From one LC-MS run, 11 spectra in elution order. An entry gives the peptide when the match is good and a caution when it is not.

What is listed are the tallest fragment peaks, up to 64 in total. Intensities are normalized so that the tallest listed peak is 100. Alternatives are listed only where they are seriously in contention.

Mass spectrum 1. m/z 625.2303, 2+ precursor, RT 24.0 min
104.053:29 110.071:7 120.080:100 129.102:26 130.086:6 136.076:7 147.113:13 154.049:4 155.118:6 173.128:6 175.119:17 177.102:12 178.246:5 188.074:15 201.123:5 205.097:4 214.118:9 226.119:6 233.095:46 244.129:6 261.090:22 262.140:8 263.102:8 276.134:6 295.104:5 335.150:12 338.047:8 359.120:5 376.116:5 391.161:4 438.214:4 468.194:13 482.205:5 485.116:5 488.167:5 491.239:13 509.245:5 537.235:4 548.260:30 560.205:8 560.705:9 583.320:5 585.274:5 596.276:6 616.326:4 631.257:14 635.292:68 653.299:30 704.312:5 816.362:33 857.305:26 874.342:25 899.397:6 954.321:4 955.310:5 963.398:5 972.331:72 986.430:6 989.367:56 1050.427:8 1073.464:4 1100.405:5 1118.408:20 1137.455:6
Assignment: MEDGGEYC[+119.0041]VK
Posterior probability: 0.85
Other contenders: -
Mods: cysteinylation on C8 | Order taken from the database: G4-E6, C8-V9
Interpreted peaks: 147.113: y(1) | 468.194: y(3) | 631.257: y(4) | 874.342: y(7) | 989.367: y(8) | 1118.408: y(9) | 261.090: b(2) | 376.116: b(3) | 129.102: y(1)-18 | 130.086: y(1)-17 | 1100.405: y(9)-18 | 233.095: a(2) | 359.120: int EDGG | 104.053: imm M | 136.076: imm Y

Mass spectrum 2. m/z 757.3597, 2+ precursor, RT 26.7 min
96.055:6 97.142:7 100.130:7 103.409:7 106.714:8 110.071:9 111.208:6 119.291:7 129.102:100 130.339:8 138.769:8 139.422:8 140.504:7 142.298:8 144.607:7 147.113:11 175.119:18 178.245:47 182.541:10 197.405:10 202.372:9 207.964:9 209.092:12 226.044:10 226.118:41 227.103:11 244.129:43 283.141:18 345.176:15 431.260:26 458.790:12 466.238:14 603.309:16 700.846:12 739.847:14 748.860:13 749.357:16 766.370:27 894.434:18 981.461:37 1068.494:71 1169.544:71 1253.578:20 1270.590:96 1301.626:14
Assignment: DKTTSSQYGDE[+14.0157]LR
Posterior probability: 0.85
Other contenders: -
Mods: methylation on E11 | Order taken from the database: D1-K2, G9-D10, E11-L12
Interpreted peaks: 175.119: y(1) | 431.260: y(3) | 603.309: y(5) | 766.370: y(6) | 894.434: y(7) | 981.461: y(8) | 1068.494: y(9) | 1169.544: y(10) | 1270.590: y(11) | 244.129: b(2) | 345.176: b(3) | 226.118: b(2)-18 | 227.103: b(2)-17

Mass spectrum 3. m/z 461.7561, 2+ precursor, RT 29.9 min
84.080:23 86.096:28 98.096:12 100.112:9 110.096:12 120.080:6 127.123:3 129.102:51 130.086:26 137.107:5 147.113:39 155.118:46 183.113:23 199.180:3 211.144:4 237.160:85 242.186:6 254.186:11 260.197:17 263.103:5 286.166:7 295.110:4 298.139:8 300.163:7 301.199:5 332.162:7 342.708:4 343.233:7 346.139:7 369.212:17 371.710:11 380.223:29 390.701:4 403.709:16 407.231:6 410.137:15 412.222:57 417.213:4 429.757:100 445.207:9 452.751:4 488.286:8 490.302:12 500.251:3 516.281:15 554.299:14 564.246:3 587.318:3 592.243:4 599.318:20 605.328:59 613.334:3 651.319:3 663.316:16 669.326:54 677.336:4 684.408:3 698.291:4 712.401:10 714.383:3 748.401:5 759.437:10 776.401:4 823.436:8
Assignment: unassigned

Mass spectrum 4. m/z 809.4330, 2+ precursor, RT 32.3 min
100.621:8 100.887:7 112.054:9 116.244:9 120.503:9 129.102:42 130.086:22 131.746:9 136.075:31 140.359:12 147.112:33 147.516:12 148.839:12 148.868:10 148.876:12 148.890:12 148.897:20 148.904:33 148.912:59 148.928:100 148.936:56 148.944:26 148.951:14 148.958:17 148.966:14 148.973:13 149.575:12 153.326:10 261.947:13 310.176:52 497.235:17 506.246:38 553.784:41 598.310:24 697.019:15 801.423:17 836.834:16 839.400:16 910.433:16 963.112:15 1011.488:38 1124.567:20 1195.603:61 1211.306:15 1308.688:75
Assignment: NRPINEDATIALYK
Posterior probability: 0.99
Other contenders: -
Mods: none | Source protein: Threonine--tRNA ligase (thrS, A0A0S3UHV0) | Species: Prevotella intermedia | Specificity: one end was not made by the enzyme | Order taken from the database: N1-D7
Interpreted peaks: 147.112: y(1) | 310.176: y(2) | 839.400: b(7) | 910.433: b(8) | 1011.488: b(9) | 506.246: b(9)^2 | 1124.567: b(10) | 1195.603: b(11) | 598.310: b(11)^2 | 1308.688: b(12) | 129.102: y(1)-18 | 130.086: y(1)-17 | 497.235: b(9)-18^2 | 553.784: b(10)-18^2 | 136.075: imm Y

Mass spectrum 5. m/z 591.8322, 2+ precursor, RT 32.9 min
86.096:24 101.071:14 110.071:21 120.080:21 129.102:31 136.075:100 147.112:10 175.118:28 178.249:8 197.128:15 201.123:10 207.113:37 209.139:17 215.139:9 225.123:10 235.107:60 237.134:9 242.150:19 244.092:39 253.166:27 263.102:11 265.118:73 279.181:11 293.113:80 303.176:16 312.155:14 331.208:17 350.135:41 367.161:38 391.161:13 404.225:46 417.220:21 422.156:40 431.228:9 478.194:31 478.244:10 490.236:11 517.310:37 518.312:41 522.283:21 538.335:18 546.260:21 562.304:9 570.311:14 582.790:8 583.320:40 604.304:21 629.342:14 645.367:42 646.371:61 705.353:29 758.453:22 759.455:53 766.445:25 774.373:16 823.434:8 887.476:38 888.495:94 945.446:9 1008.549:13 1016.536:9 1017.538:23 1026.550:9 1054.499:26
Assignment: [+26.0157]-IRLEVEQNR
Posterior probability: 0.65
Other contenders: -
Interpreted peaks: 175.118: y(1) | 417.220: y(3) | 546.260: y(4) | 774.373: y(6) | 522.283: y(8)^2 | 538.335: b(4) | 766.445: b(6) | 1008.549: b(8) | 279.181: b(2)-17 | 583.320: parent-17^2 | 86.096: imm L/I | 101.071: imm Q

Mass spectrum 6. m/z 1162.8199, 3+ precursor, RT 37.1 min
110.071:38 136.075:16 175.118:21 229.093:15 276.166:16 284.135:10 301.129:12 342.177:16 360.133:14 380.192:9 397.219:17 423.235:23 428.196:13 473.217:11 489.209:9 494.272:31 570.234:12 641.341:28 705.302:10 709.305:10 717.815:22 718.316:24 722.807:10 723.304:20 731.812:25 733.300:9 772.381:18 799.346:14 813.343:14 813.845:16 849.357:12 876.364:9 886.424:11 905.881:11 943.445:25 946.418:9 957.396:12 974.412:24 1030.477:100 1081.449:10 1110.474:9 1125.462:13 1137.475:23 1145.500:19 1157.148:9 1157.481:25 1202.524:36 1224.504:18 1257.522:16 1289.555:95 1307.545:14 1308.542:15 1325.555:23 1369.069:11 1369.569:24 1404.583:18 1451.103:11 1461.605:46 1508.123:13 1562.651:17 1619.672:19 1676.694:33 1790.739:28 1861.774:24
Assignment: IGGNMNYSHYSTHYANGGTGDSGDSGNMFAFTR
Posterior probability: 0.75
Other contenders: -
Interpreted peaks: 175.118: y(1) | 276.166: y(2) | 423.235: y(3) | 494.272: y(4) | 641.341: y(5) | 772.381: y(6) | 886.424: y(7) | 943.445: y(8) | 1030.477: y(9) | 1145.500: y(10) | 1202.524: y(11) | 1289.555: y(12) | 1404.583: y(13) | 1461.605: y(14) | 1562.651: y(15) | 1619.672: y(16) | 1676.694: y(17) | 1790.739: y(18) | 1861.774: y(19) | 1081.449: y(21)^2 | 1369.069: y(26)^2 | 342.177: b(4) | 473.217: b(5) | 974.412: b(9) | 1137.475: b(10) | 1224.504: b(11) | 1325.555: b(12) | 731.812: b(13)^2 | 813.343: b(14)^2 | 905.881: b(16)^2 | 570.234: b(6)-17 | 733.300: b(7)-17 | 957.396: b(9)-17 | 1307.545: b(12)-18 | 722.807: b(13)-18^2 | 723.304: b(13)-17^2 | 946.418: a(9) | 1157.148: parent-17^3 | 229.093: int GGN | 301.129: int HY | 360.133: int NMN | 489.209: int HYST | 110.071: imm H | 136.075: imm Y | 813.845: b(14)^2 M+1 | 1157.481: parent-17^3 M+1 | 1308.542: b(12)-18 M+1 | 1369.569: y(26)^2 M+1

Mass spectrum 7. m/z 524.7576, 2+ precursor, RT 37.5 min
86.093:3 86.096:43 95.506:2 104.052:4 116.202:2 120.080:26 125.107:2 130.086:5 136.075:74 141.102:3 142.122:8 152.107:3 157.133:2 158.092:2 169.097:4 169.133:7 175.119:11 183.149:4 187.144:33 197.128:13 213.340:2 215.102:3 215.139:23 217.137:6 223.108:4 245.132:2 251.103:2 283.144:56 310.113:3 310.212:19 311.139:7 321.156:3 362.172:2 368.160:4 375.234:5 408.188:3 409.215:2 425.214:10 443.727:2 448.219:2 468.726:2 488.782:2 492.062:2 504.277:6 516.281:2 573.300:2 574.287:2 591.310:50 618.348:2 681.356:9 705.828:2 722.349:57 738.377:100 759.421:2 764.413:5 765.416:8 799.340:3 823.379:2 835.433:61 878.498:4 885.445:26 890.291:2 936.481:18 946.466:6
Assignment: YFGE[+14.0157]LSYR
Posterior probability: 0.90
Other contenders: -
Mods: methylation on E4 | Source protein: SusC/RagA family protein (CUC04_06010, A0A2G9IGV5) | Species: Prevotella intermedia | Order taken from the database: E4-L5, S6-Y7
Interpreted peaks: 175.119: y(1) | 425.214: y(3) | 681.356: y(5) | 738.377: y(6) | 885.445: y(7) | 311.139: b(2) | 368.160: b(3) | 158.092: y(1)-17 | 321.156: y(2)-17 | 408.188: y(3)-17 | 283.144: a(2) | 223.108: int SY-28 | 251.103: int SY | 86.096: imm L/I | 120.080: imm F | 136.075: imm Y

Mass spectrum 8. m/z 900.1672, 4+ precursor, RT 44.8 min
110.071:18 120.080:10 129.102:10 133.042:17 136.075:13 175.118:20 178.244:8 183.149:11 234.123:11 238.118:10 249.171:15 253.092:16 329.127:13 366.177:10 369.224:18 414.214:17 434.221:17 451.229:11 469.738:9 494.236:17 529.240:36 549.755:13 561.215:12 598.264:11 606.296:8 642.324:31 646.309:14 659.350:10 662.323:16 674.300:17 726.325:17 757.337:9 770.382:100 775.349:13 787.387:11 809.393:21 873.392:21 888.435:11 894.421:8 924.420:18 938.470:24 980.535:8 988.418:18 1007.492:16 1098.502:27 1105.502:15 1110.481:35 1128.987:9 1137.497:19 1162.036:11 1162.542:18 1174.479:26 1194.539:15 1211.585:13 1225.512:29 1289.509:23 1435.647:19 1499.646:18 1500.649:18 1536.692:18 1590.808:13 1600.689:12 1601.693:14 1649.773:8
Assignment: YIHDIQPAC[+57.0215]LIGN[+0.9840]NHHITPIDGEDFQM[+15.9949]FER
Posterior probability: 0.50
Other contenders: YIHDIQPAC[+57.0215]LIGNN[+0.9840]HHITPIDGEDFQM[+15.9949]FER, probability 0.45
The site of the modification is ambiguous.
Interpreted peaks (first sequence): 175.118: y(1) | 451.229: y(3) | 598.264: y(4) | 726.325: y(5) | 873.392: y(6) | 988.418: y(7) | 1174.479: y(9) | 1289.509: y(10) | 1499.646: y(12) | 1600.689: y(13) | 1137.497: y(19)^2 | 414.214: b(3) | 529.240: b(4) | 642.324: b(5) | 770.382: b(6) | 434.221: b(7)^2 | 938.470: b(8) | 469.738: b(8)^2 | 1098.502: b(9) | 549.755: b(9)^2 | 1211.585: b(10) | 606.296: b(10)^2 | 662.323: y(5)-64 | 809.393: y(6)-64 | 924.420: y(7)-64 | 1110.481: y(9)-64 | 1225.512: y(10)-64 | 1435.647: y(12)-64 | 1536.692: y(13)-64 | 1649.773: y(14)-64 | 1105.502: y(19)-64^2 | 1128.987: y(19)-17^2 | 253.092: int HD | 329.127: int PAC[+57.0215] | 366.177: int IHD | 494.236: int HDIQ | 110.071: imm H | 120.080: imm F | 133.042: imm C(cam) | 136.075: imm Y | 1500.649: y(12) M+1 | 1601.693: y(13) M+1

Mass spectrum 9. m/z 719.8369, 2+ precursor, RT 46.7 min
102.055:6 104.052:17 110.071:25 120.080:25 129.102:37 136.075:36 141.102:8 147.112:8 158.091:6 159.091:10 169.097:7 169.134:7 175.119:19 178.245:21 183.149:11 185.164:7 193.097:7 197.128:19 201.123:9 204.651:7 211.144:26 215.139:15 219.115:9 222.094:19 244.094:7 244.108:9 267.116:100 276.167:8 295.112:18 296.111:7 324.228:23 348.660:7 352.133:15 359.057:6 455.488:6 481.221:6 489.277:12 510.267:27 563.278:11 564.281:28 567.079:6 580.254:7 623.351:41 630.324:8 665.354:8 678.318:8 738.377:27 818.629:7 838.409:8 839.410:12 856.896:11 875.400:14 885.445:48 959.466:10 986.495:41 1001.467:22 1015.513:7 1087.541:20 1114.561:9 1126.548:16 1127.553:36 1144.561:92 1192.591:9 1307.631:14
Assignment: MYGTTFDISFTR
Posterior probability: 0.99
Other contenders: -
Mods: none | Specificity: one end was not made by the enzyme | Order taken from the database: S9-F10
Interpreted peaks: 175.119: y(1) | 276.167: y(2) | 510.267: y(4) | 623.351: y(5) | 738.377: y(6) | 885.445: y(7) | 986.495: y(8) | 1087.541: y(9) | 1144.561: y(10) | 1307.631: y(11) | 295.112: b(2) | 352.133: b(3) | 158.091: y(1)-17 | 1126.548: y(10)-18 | 267.116: a(2) | 201.123: int IS | 104.052: imm M | 120.080: imm F | 136.075: imm Y

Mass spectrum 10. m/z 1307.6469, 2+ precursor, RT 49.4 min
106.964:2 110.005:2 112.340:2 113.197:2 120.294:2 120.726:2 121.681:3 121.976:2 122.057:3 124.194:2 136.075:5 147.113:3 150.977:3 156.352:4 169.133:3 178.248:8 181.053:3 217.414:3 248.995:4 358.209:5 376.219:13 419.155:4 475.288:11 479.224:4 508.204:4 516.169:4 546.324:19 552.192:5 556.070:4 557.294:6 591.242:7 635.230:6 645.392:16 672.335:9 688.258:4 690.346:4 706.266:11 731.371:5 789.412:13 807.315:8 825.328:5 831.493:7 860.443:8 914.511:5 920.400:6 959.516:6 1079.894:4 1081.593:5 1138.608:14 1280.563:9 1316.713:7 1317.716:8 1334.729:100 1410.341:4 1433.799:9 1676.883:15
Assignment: TDN[+0.9840]GYTATIENVPVGSYSVVAVGTAK
Posterior probability: 0.90
Other contenders: -
Mods: deamidation on N3 | Order taken from the database: T1-Y5, T6-T8, E10-N11, P13-V14, S16-Y17, S18-V19, G23-A25
Interpreted peaks: 147.113: y(1) | 376.219: y(4) | 475.288: y(5) | 546.324: y(6) | 645.392: y(7) | 831.493: y(9) | 1081.593: y(11) | 1138.608: y(12) | 1334.729: y(14) | 1433.799: y(15) | 1676.883: y(17) | 552.192: b(5) | 825.328: b(8) | 1280.563: b(12) | 358.209: y(4)-18 | 1316.713: y(14)-18 | 635.230: b(6)-18 | 706.266: b(7)-18 | 807.315: b(8)-18 | 920.400: b(9)-18 | 136.075: imm Y | 1317.716: y(14)-18 M+1

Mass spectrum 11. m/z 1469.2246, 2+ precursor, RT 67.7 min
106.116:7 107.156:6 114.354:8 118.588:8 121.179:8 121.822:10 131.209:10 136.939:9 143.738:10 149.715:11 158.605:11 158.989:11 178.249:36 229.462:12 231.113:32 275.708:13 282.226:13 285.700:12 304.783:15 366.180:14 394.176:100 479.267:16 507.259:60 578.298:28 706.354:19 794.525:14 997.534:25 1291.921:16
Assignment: [+26.0157]-FGYLAQPFYVTVDNQGNPLSGSFVYK
Posterior probability: 0.40
Other contenders: -
Interpreted peaks: 997.534: y(9) | 231.113: b(2) | 394.176: b(3) | 507.259: b(4) | 578.298: b(5) | 706.354: b(6) | 366.180: a(3) | 479.267: a(4)

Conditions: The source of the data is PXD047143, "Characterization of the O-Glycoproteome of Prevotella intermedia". The origin of the sample is Prevotella intermedia ATCC 25611 = DSM 20706. Sample conditions: strain: ATCC 25611. Enzyme used for proteolysis: trypsin. The spectra were recorded on Orbitrap Fusion Lumos.